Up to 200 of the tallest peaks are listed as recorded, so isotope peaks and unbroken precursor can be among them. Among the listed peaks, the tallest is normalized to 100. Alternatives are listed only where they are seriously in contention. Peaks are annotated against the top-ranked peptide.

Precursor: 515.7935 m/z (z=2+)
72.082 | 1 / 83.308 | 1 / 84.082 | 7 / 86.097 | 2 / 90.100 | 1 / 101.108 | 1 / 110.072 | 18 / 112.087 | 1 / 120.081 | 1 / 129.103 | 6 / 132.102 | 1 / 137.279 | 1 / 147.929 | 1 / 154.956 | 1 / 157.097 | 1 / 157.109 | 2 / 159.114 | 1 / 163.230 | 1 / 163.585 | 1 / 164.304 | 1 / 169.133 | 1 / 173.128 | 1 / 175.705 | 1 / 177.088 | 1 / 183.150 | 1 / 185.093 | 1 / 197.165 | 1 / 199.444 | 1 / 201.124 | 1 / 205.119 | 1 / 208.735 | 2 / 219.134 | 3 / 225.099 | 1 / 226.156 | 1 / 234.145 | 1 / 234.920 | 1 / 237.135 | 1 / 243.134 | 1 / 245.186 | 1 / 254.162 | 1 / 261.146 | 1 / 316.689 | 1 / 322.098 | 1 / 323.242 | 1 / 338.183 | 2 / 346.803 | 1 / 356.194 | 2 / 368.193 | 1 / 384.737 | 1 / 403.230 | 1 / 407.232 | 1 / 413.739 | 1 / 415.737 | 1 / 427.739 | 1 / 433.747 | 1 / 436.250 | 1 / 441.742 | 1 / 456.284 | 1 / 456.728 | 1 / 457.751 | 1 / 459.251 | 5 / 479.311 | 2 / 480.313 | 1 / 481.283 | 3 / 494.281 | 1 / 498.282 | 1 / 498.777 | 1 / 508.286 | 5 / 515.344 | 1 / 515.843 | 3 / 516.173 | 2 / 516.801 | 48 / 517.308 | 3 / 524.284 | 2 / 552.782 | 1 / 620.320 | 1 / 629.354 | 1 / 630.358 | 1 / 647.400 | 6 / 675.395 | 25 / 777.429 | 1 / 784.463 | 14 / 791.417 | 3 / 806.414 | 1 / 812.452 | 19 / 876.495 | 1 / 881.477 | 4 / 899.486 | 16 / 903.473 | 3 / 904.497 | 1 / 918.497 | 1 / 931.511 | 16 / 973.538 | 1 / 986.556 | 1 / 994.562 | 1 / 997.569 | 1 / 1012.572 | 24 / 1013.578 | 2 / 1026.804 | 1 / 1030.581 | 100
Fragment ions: 132.102 -> y1; 219.134 -> y2; 356.194 -> y3; 524.284 -> y5; 777.429 -> y8; 254.162 -> b2; 675.395 -> b7; 812.452 -> b8; 899.486 -> b9; 201.124 -> y2-H2O; 338.183 -> y3-H2O; 237.135 -> b2-NH3; 881.477 -> b9-H2O; 647.400 -> a7; 784.463 -> a8; 1030.581 -> precursor; 72.082 -> imm V; 86.097 -> imm L/I; 110.072 -> imm H; 112.087 -> imm R-NH3
Match: RPGPVPAHSL
Probability correct: 90%
Theoretical neutral mass: 1029.5720 Da | Mass error: +0.5 ppm | Backbone bonds with an ion: 5 of 9 | Taxon: Homo sapiens | Neutral mass: 1029.572 Da

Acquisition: Sample: Homo sapiens. Recorded for this sample: material: lung tumor tissue; clinical group: non-small cell lung carcinoma; extract: MHC class I immunoprecipitation (W6/32), eluted peptides. Protease: none. Tandem mass spectra were obtained on orbitrap.